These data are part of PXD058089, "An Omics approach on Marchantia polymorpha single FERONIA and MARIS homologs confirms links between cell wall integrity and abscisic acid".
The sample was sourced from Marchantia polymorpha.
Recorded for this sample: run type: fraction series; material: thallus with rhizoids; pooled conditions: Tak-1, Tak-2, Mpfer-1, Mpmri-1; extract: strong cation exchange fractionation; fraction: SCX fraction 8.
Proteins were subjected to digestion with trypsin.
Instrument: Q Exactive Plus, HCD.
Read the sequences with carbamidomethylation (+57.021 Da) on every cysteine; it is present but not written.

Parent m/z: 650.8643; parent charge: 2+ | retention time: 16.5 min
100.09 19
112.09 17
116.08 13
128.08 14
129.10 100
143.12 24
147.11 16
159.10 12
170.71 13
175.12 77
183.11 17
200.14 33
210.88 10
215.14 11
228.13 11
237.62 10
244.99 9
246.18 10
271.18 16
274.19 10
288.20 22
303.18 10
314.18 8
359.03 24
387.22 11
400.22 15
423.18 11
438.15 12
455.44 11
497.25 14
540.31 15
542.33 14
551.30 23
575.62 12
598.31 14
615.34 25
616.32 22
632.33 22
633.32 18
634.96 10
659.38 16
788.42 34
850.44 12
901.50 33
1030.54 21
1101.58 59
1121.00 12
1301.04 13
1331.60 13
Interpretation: AKAEIEEVKQR, probability 0.99
Modified residues: none
Chemical formula: C55H97N17O19
Explained intensity: 41%
Cleavages seen: 8 of 10
Taxon: Marchantia polymorpha
Residues whose order the peaks leave open: E7-K9
Peak annotations:
- 175.12: y1
- 1101.58: y9
- 788.42: y6
- 901.50: y7
- 200.14: b2
- 615.34: y10^2
- 551.30: y9^2
- 1030.54: y8
- 183.11: b2-NH3
- 112.09: immonium R-NH3
- 659.38: y5
- 271.18: b3
- 400.22: b4
- 303.18: y2